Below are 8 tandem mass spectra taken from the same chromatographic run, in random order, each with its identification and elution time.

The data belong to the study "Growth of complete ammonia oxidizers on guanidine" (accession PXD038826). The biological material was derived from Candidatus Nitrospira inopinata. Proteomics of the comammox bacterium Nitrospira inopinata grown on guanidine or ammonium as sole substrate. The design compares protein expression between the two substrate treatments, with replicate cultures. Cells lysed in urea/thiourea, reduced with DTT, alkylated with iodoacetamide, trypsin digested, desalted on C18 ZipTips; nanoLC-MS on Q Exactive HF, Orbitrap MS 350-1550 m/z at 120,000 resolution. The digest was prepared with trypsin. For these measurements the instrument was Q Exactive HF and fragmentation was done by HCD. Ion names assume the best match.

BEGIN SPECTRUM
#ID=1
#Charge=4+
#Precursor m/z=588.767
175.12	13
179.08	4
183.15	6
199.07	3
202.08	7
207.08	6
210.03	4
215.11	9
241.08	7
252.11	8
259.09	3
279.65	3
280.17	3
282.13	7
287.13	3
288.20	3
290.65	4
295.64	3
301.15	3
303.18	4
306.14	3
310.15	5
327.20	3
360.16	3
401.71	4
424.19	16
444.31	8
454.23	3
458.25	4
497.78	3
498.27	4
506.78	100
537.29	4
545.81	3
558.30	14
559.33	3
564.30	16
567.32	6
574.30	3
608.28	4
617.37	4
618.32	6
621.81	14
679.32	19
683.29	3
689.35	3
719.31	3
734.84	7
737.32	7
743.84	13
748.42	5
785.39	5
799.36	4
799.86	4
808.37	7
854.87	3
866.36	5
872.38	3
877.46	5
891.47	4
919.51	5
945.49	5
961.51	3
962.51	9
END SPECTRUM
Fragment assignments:
y1	175.12
y2	288.20
y3	444.31
y4	559.33
y4^2	280.17
y6^2	401.71
y7^2	458.25
y8^2	506.78
y9^2	564.30
y10^2	621.81
y11^2	679.32
y12^2	743.84
y13^2	808.37
b3	310.15
b4	424.19
b6	608.28
b7	737.32
b8	866.36
y6-NH3	785.39
y8-H2O^2	497.78
y8-NH3^2	498.27
y12-H2O^2	734.84
y13-H2O^2	799.36
b6-H2O^2	295.64
b7-H2O	719.31
b7-H2O^2	360.16
int. EE-H2O	241.08
int. HN	252.11
int. EE	259.09
int. DPIQ	454.23
y13-H2O^2 13C	799.86
Assignment: ATHNPSEEEDDDPIQDDRLR (0.99)
Retention time: 20.2 min

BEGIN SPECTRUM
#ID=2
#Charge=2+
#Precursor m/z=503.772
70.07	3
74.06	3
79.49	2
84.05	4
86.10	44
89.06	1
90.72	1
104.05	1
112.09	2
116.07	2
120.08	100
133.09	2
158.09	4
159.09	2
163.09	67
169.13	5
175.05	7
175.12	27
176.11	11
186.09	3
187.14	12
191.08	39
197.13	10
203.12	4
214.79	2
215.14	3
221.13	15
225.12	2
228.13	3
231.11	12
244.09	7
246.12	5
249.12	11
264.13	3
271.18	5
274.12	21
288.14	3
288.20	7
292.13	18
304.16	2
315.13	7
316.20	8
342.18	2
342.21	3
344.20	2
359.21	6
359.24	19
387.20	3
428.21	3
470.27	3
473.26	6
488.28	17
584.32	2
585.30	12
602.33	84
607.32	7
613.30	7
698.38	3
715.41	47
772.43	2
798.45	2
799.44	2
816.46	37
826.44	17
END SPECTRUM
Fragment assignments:
y1	175.12
y2	288.20
y3	359.24
y4	488.28
y5	602.33
y6	715.41
y7	816.46
b1	191.08
b2	292.13
y1-NH3	158.09
y2-NH3	271.18
y3-NH3	342.21
y4-H2O	470.27
y5-H2O	584.32
y5-NH3	585.30
y6-NH3	698.38
y7-H2O	798.45
y7-NH3	799.44
b2-H2O	274.12
b3-H2O	387.20
a1	163.09
a2	264.13
int. TI-CO	187.14
int. TI-H2O	197.13
int. TI	215.14
int. IN	228.13
int. NE	244.09
int. NEA	315.13
int. INEA	428.21
T immonium	74.06
E-H2O immonium	84.05
L/I immonium	86.10
R-NH3 immonium	112.09
F immonium	120.08
Assignment: (carb)-FTINEALR (0.90)
Retention time: 50.8 min

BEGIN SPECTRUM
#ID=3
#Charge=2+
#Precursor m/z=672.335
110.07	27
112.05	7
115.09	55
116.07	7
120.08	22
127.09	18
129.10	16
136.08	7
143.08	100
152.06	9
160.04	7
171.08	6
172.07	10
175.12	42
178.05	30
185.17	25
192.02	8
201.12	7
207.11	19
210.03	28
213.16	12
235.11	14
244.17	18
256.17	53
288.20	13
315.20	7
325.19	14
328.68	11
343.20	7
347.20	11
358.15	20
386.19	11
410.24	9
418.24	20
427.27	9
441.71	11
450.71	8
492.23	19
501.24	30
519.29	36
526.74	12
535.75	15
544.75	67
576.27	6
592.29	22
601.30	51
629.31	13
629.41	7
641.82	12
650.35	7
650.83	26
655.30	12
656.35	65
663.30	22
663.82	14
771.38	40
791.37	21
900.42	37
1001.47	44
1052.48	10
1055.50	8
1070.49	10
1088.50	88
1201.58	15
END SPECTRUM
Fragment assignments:
y1	175.12
y3	347.20
y4	418.24
y5	519.29
y6	656.35
y6^2	328.68
y7	771.38
y7^2	386.19
y8	900.42
y8^2	450.71
y9	1001.47
y9^2	501.24
y10	1088.50
y10^2	544.75
y11	1201.58
y11^2	601.30
b1	143.08
b2	256.17
b3	343.20
y8-H2O^2	441.71
y9-H2O^2	492.23
y10-H2O	1070.49
y10-H2O^2	535.75
y11-H2O^2	592.29
b3-H2O	325.19
b11-H2O^2	576.27
a1	115.09
a3	315.20
prec-NH3^2	663.82
int. LS	201.12
H immonium	110.07
Assignment: (carb)-VLSTEDHTATAR (0.85); alternatively something else (0.15)
Retention time: 22.2 min

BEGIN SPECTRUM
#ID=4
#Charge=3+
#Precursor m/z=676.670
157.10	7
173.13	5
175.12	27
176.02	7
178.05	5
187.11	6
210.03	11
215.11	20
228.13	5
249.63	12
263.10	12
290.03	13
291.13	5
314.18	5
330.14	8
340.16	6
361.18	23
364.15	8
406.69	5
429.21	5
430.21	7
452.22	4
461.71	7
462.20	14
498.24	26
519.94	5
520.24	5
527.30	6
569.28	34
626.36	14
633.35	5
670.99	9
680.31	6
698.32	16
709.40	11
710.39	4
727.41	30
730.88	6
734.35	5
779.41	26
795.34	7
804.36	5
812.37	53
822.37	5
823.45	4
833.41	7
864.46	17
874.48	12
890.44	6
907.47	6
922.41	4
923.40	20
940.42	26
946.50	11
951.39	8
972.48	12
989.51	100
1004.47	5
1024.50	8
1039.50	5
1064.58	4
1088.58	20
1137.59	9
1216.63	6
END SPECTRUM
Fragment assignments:
y1	175.12
y3	361.18
y4	498.24
y4^2	249.63
y5	569.28
y6	698.32
y7	812.37
y7^2	406.69
y8	940.42
y9	1039.50
b1	157.10
b4	527.30
b5	626.36
b6	727.41
b7	874.48
b8	989.51
b9	1088.58
b10	1216.63
y6-H2O	680.31
y7-NH3	795.34
y8-H2O	922.41
y8-NH3	923.40
y8-H2O^2	461.71
y8-NH3^2	462.20
b6-H2O	709.40
b6-NH3	710.39
b8-NH3	972.48
prec-NH3^3	670.99
int. VQ	228.13
int. FD	263.10
int. TFD	364.15
Assignment: (carb)-LVRDVTFDVQNEAHGER (0.90)
Retention time: 41.9 min

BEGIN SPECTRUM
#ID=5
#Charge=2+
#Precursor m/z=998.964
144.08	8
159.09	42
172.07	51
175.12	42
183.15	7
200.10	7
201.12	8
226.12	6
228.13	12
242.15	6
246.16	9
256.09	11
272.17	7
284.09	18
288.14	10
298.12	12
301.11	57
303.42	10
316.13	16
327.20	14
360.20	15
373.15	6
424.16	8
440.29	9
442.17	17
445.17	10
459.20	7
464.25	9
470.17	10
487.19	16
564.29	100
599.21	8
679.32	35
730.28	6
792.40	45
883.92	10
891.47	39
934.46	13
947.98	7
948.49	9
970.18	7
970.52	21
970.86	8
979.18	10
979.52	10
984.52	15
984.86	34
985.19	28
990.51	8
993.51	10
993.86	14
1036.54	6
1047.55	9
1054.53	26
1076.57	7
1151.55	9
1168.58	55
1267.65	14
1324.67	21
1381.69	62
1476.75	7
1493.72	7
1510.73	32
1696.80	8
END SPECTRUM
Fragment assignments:
y1	175.12
y2	246.16
y3	360.20
y5	564.29
y6	679.32
y7	792.40
y8	891.47
y9	1054.53
y10	1168.58
y11	1267.65
y12	1324.67
y13	1381.69
y14	1510.73
y15	1696.80
b1	172.07
b2	301.11
b3	487.19
b6	730.28
y10-NH3	1151.55
y14-NH3	1493.72
b2-NH3	284.09
b3-NH3	470.17
b4-NH3	599.21
a1	144.08
a3	459.20
int. EW-CO	288.14
int. EW-H2O	298.12
int. EW	316.13
int. WEG	373.15
int. EWE	445.17
W immonium	159.09
Assignment: (carb)-QEWEGGVNYVIDGFNAR (0.90)
Retention time: 69.5 min

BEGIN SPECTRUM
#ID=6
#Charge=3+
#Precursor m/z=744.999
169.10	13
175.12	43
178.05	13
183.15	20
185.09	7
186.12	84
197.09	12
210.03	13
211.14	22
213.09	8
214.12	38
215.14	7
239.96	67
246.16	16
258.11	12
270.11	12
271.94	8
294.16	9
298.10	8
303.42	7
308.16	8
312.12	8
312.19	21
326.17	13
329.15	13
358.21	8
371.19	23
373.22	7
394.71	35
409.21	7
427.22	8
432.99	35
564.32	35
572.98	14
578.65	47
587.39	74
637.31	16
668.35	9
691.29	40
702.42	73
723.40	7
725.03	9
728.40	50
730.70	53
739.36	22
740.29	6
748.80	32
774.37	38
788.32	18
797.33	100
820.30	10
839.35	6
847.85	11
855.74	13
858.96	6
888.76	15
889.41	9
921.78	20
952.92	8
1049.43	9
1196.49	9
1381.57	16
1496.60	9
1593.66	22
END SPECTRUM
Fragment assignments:
y1	175.12
y5	637.31
y6	774.37
y8	1049.43
y9	1196.49
y11	1381.57
y11^2	691.29
y12	1496.60
y12^2	748.80
y13	1593.66
y13^2	797.33
y14^2	847.85
y16^2	952.92
b2	214.12
b3	329.15
y12-NH3^2	740.29
y13-H2O^2	788.32
b2-NH3	197.09
b3-NH3	312.12
a2	186.12
int. PN(deam)G	270.11
int. PLT	312.19
int. DPL	326.17
int. DPLT	427.22
Assignment: NVDPLTPN(deam)GQFC(cam)DHGNQYR (0.99)
Retention time: 31.2 min

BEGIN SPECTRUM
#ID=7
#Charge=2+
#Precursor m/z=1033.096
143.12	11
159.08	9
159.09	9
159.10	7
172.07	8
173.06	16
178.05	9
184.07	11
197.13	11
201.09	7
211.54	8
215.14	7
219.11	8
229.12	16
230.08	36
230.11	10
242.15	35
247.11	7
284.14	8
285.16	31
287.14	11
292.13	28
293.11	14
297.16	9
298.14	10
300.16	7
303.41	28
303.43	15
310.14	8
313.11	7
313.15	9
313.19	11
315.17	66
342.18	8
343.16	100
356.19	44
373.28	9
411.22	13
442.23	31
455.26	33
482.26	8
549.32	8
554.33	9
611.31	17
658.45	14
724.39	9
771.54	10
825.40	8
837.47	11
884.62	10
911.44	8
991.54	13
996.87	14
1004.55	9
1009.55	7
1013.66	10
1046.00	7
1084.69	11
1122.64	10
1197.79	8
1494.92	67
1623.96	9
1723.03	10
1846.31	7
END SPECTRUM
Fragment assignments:
y3	373.28
y6	658.45
y7	771.54
y8	884.62
y9	1013.66
y10	1084.69
y11	1197.79
y14	1494.92
y15	1623.96
y16	1723.03
b1	173.06
b2	230.08
b3	343.16
b4	442.23
a3	315.17
int. IT-H2O	197.13
int. AE	201.09
int. IT	215.14
int. VE	229.12
int. EPA	298.14
int. PAEL	411.22
int. PAELA	482.26
int. PAELAE	611.31
Assignment: (carb)-EGIVEPAELAELITALLLK (0.90)
Retention time: 117.0 min

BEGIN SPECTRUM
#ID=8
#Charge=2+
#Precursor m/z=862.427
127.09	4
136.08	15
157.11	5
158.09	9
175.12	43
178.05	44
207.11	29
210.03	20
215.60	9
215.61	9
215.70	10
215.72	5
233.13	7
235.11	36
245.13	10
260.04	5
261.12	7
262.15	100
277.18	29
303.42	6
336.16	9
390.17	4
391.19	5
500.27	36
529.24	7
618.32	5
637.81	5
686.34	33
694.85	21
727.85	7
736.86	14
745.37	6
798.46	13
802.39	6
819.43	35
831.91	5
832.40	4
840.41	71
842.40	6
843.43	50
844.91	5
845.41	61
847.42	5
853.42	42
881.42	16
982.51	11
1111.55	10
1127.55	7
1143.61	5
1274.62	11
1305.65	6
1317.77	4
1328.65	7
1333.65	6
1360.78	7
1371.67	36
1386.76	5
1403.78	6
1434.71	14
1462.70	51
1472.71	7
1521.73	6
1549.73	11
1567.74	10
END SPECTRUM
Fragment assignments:
y1	175.12
y2	262.15
y3	391.19
y5	618.32
y7	843.43
y8^2	500.27
y11^2	694.85
y12^2	745.37
b2	235.11
b3	336.16
b7	881.42
b11	1333.65
b12	1462.70
b13	1549.73
y1-H2O	157.11
y1-NH3	158.09
y2-NH3	245.13
y8-NH3	982.51
y9-NH3	1111.55
y10-NH3	1274.62
y10-NH3^2	637.81
y11-NH3	1371.67
y11-NH3^2	686.34
y12-NH3	1472.71
y12-NH3^2	736.86
a2	207.11
a11	1305.65
a12	1434.71
a13	1521.73
prec-H2O^2	853.42
int. PY-CO	233.13
int. PY	261.12
int. PYE	390.17
Y immonium	136.08
Assignment: AYTPYERPQNIESR (0.99)
Retention time: 19.1 min